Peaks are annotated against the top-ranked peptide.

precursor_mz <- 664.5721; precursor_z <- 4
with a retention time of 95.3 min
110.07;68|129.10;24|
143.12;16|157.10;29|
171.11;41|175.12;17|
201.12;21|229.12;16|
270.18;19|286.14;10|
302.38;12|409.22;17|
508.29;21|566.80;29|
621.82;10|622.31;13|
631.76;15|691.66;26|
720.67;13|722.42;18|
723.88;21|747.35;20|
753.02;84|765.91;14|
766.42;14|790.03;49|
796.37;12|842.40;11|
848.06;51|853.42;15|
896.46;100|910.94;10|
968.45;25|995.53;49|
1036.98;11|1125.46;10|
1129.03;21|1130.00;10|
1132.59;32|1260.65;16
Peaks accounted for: Imm-H at 110.07, internal GV-CO at 129.10, a2 at 143.12, internal GV at 157.10, b2 at 171.11, y1 at 175.12, internal VE-CO at 201.12, internal VE at 229.12, b3 at 270.18, internal GVE at 286.14, y3 at 409.22, y4 at 508.29, y9^2 at 566.80, y10-H2O^2 at 621.82, y10-NH3^2 at 622.31, y17^3 at 691.66, y18^3 at 720.67, y6 at 722.42, y12^2 at 723.88, y19^3 at 753.02, y22^3 at 848.06, y14^2 at 853.42, y7 at 896.46, y15^2 at 910.94, y16^2 at 968.45, y8 at 995.53, y17^2 at 1036.98, y19^2 at 1129.03, y9 at 1132.59, y10 at 1260.65
Best match: LGVEPSHDDC[+57.0215]VSVQHVC[+71.0371]TIVSFR
P(correct): 90%
Monoisotopic mass: 2654.2581 Da | Matched intensity: 83% | Bond coverage: 18 of 22 | Protein: Hexokinase-1 (Hk1, P17710) | Neutral mass: 2654.259 Da | Order not shown by the fragments: C10-V11, S12-V13, T18-I19, S21-F22

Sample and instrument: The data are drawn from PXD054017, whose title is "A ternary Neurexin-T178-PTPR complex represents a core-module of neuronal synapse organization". The study's record names Mus musculus and Rattus norvegicus. Experimental condition: material: brain membrane fraction; treatment: none (input membranes); method: Q Exactive HF-X, HCD top25. The proteins were cleaved with trypsin. The experiment used HCD for fragmentation.